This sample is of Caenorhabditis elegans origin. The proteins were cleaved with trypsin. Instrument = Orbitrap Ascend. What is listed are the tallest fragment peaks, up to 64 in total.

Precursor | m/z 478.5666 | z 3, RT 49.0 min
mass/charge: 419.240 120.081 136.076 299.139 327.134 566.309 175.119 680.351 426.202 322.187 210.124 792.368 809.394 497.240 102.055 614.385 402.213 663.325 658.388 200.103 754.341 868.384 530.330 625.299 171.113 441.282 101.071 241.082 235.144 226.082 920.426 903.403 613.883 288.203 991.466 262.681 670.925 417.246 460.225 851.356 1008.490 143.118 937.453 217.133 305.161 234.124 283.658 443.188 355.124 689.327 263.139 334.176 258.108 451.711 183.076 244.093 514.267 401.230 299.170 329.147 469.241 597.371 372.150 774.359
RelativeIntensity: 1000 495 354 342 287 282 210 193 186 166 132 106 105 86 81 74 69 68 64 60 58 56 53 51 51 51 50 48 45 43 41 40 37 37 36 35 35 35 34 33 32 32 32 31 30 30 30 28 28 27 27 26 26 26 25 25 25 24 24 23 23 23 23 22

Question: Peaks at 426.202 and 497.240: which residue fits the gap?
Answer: The match is alanine (A): gap 71.038, residue mass 71.037.

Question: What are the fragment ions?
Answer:
- y1+ +R, 175.12
- y2+ +F, 322.19
- y3+ +P, 419.24
- y3++, 210.12
- y4+ +F, 566.31
- y4++, 283.66
- y5+ +N, 680.35
- y6+ +E, 809.39
- y7+ +Q, 937.45
- y8+ +A, 1008.49
- b2+ +YY, 327.13
- b3+ +V, 426.20
- b4+ +A, 497.24
- b5+ +Q, 625.30
- b6+ +E, 754.34
- b7+ +N, 868.38
- y2-NH3+, 305.16
- y3-H2O+, 401.23
- y3-NH3+, 402.21
- y5-NH3+, 663.33
- y6-NH3+, 792.37
- y7-NH3+, 920.43
- y7-H2O++, 460.23
- y8-NH3+, 991.47
- b7-NH3+, 851.36
- a2+, 299.14
- a4+, 469.24
- int VA-CO, 143.12
- int VA, 171.11
- int AQ, 200.10
- int EN-H2O, 226.08
- int YV-CO, 235.14
- int EN, 244.09
- int QE, 258.11
- int YV, 263.14
- int VAQ, 299.17
- int AQE, 329.15
- int YVA, 334.18
- int QEN, 372.15
- int AQEN, 443.19
- Q immonium, 101.07
- E immonium, 102.06
- F immonium, 120.08
- Y immonium, 136.08

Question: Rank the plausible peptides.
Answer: YYVAQENFPFR
Probability correct: 99%

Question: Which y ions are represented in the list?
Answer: y1, y2, y3, y4, y5, y6, y7 and y8.

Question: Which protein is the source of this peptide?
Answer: Condensin complex subunit 1 (dpy-28, Q9U2M1), residues 590 to 600.

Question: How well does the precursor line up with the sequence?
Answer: We calculate m/z 478.5665, so the error is +0.3 ppm.